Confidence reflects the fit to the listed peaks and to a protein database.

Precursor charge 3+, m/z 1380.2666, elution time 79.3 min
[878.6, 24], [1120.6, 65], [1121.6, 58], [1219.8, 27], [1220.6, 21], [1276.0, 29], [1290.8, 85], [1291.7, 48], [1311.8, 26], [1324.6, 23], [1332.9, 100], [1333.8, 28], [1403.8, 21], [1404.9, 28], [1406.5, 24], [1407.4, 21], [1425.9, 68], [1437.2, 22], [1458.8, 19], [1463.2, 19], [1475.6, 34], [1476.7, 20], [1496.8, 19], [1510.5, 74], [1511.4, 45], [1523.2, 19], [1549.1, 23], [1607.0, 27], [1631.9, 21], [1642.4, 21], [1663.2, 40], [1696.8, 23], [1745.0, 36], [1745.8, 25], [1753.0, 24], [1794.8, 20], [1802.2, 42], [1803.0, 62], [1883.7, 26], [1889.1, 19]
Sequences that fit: {"DMQYLYNDGDLFNFM[+15.9949]DTESYEQIAVNQEIVGDSMK": "fairly high"}
Modified residues: oxidation on M15
Explained intensity: 56%
Bond coverage: 12 of 34
Taxon: Butyrivibrio fibrisolvens
Interpreted peaks: y8 = 878.6, y10 = 1120.6, y10 isotope = 1121.6, y11 = 1219.8, y22++ = 1276.0, y12 = 1290.8, y12 isotope = 1291.7, y23++ = 1332.9, y13 = 1403.8, y24++ = 1406.5, b12-NH3 = 1458.8, b12 = 1475.6, b12 isotope = 1476.7, b25++ = 1510.5, y27++ = 1549.1, y29++ = 1663.2, y30++ = 1745.0, b30++ = 1802.2

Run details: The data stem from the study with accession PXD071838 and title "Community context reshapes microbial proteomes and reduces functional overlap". For digestion, trypsin was used. Peptide fragmentation: CID. Low-resolution MS/MS; allow 0.5 m/z on fragment masses.